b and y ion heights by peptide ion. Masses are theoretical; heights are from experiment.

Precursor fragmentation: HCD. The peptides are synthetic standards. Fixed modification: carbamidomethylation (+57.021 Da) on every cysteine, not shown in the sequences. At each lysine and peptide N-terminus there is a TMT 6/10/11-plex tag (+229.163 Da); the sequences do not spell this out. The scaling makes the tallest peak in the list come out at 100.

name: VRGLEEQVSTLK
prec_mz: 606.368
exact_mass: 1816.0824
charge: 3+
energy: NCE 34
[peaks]
243.174; I=3 = b(2)++
245.184; I=2 = y(2)++
271.684; I=1 = b(3)++
295.707; I=2 = y(3)++
328.226; I=2 = b(4)++
329.239; I=2 = b(1)
376.276; I=51 = y(1)
392.748; I=19 = b(5)++
457.269; I=37 = b(6)++
489.360; I=36 = y(2)
521.298; I=100 = b(7)++
570.832; I=45 = b(8)++
590.407; I=33 = y(3)
614.348; I=28 = b(9)++
664.872; I=9 = b(10)++
677.440; I=63 = y(4)
721.414; I=2 = b(11)++
776.508; I=12 = y(5)
784.488; I=3 = b(5)
904.567; I=4 = y(6)
913.530; I=5 = b(6)
1033.609; I=2 = y(7)
1041.589; I=8 = b(7)
1140.657; I=2 = b(8)

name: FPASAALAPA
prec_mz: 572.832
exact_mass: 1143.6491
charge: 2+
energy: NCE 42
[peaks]
187.108; I=100 = y(2)
258.145; I=4 = y(3)
377.239; I=32 = b(1)
474.291; I=2 = b(2)
545.328; I=7 = b(3)
632.361; I=21 = b(4)
703.398; I=50 = b(5)
774.435; I=62 = b(6)
887.519; I=10 = b(7)
958.556; I=2 = b(8)

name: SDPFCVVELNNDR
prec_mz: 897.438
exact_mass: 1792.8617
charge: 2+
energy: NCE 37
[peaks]
175.119; I=59 = y(1)
290.146; I=4 = y(2)
317.202; I=18 = b(1)
432.229; I=100 = b(2)
518.232; I=6 = y(4)
529.282; I=4 = b(3)
631.316; I=19 = y(5)
760.358; I=7 = y(6)
836.381; I=15 = b(5)
859.427; I=8 = y(7)
935.449; I=13 = b(6)
958.495; I=9 = y(8)
1034.518; I=8 = b(7)
1118.526; I=6 = y(9)
1163.560; I=9 = b(8)
1265.594; I=3 = y(10)
1362.647; I=54 = y(11)
1619.757; I=5 = b(12)

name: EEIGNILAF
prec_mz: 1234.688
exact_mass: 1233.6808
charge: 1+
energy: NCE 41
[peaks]
166.086; I=1 = y(1)
237.123; I=1 = y(2)
359.213; I=52 = b(1)
488.255; I=100 = b(2)
601.339; I=26 = b(3)
658.361; I=46 = b(4)
772.404; I=76 = b(5)
885.488; I=8 = b(6)
998.572; I=2 = b(7)

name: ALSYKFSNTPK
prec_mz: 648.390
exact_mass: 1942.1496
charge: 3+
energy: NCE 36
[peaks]
237.168; I=2 = y(2)++
301.207; I=45 = b(1)
376.276; I=19 = y(1)
414.291; I=28 = b(2)
473.328; I=100 = y(2)
501.323; I=18 = b(3)
511.326; I=29 = b(5)++
574.376; I=17 = y(3)
584.860; I=16 = b(6)++
628.376; I=17 = b(7)++
640.392; I=9 = y(7)++
664.387; I=10 = b(4)
685.398; I=32 = b(8)++
688.419; I=13 = y(4)
721.924; I=28 = y(8)++
735.922; I=23 = b(9)++
765.440; I=22 = y(9)++
775.451; I=22 = y(5)
784.448; I=1 = b(10)++
821.982; I=20 = y(10)++
922.520; I=18 = y(6)
1021.645; I=3 = b(5)
1168.713; I=2 = b(6)
1255.745; I=2 = b(7)
1279.777; I=1 = y(7)
1369.788; I=4 = b(8)
1442.841; I=3 = y(8)
1470.836; I=4 = b(9)

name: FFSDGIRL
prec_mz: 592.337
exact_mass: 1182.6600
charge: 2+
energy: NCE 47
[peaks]
132.102; I=9 = y(1)
288.203; I=21 = y(2)
377.239; I=56 = b(1)
458.309; I=100 = y(4)
524.307; I=31 = b(2)
611.339; I=21 = b(3)
726.366; I=86 = b(4)
783.387; I=73 = b(5)
896.472; I=13 = b(6)

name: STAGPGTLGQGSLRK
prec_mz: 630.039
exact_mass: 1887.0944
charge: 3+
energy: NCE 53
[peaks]
317.202; I=72 = b(1)
376.276; I=66 = y(1)
418.250; I=69 = b(2)
487.801; I=1 = y(7)++
489.287; I=52 = b(3)
546.308; I=100 = b(4)
623.377; I=2 = y(10)++
643.361; I=2 = b(5)
671.904; I=1 = y(11)++
700.383; I=20 = b(6)
789.514; I=3 = y(5)
801.430; I=10 = b(7)
914.514; I=2 = b(8)
971.536; I=2 = b(9)
974.594; I=4 = y(7)
1087.678; I=2 = y(8)
1245.748; I=2 = y(10)

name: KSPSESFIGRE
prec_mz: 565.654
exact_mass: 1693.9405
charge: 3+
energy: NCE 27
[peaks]
148.060; I=22 = y(1)
294.218; I=33 = b(1)++
337.734; I=89 = b(2)++
429.776; I=22 = b(4)++
474.267; I=11 = y(4)
494.297; I=89 = b(5)++
537.813; I=56 = b(6)++
611.348; I=100 = b(7)++
667.890; I=56 = b(8)++
696.400; I=22 = b(9)++
708.367; I=22 = y(6)
1021.495; I=22 = y(9)

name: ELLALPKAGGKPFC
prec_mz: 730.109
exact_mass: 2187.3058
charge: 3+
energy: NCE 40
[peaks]
179.048; I=6 = y(1)
326.117; I=8 = y(2)
359.213; I=60 = b(1)
423.170; I=16 = y(3)
472.297; I=58 = b(2)
585.381; I=64 = b(3)
612.410; I=16 = b(7)++
647.929; I=7 = b(8)++
656.418; I=100 = b(4)
661.886; I=3 = y(8)++
676.439; I=5 = b(9)++
704.950; I=5 = b(10)++
710.413; I=46 = y(9)++
766.955; I=10 = y(10)++
769.502; I=50 = b(5)
780.428; I=6 = y(4)
802.473; I=9 = y(11)++
837.449; I=5 = y(5)
859.015; I=7 = y(12)++
883.579; I=3 = b(11)++
894.471; I=20 = y(6)
915.557; I=6 = y(13)++
965.508; I=23 = y(7)
1223.813; I=2 = b(7)
1322.766; I=3 = y(8)
1419.818; I=15 = y(9)
1603.939; I=2 = y(11)

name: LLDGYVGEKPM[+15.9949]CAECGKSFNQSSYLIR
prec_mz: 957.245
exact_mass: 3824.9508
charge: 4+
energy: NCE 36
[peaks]
175.119; I=64 = y(1)
288.203; I=7 = y(2)
343.254; I=50 = b(1)
456.338; I=29 = b(2)
571.365; I=100 = b(3)
628.387; I=14 = b(4)
651.382; I=7 = y(5)
717.424; I=86 = b(9)++
738.414; I=14 = y(6)
791.450; I=36 = b(5)
814.952; I=14 = y(12)++
866.473; I=14 = y(7)
871.455; I=7 = b(17)+++
890.518; I=21 = b(6)
894.967; I=29 = y(13)++
917.466; I=7 = y(19)+++
919.483; I=7 = b(12)++
947.540; I=14 = b(7)
949.488; I=14 = b(19)+++
959.488; I=7 = y(14)++
980.516; I=21 = y(8)
987.502; I=14 = b(20)+++
995.007; I=21 = y(15)++
1019.523; I=7 = b(14)++
1075.022; I=14 = y(16)++
1076.583; I=29 = b(8)
1127.584; I=14 = y(9)
1214.616; I=21 = y(10)
1518.261; I=7 = y(22)++

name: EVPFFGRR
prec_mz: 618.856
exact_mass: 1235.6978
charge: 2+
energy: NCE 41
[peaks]
175.119; I=100 = y(1)
331.220; I=39 = y(2)
359.213; I=92 = b(1)
390.219; I=6 = y(6)++
439.753; I=3 = y(7)++
458.281; I=63 = b(2)
531.800; I=4 = b(7)++
555.334; I=9 = b(3)
702.402; I=33 = b(4)
779.431; I=11 = y(6)
849.471; I=11 = b(5)
878.500; I=7 = y(7)
906.492; I=11 = b(6)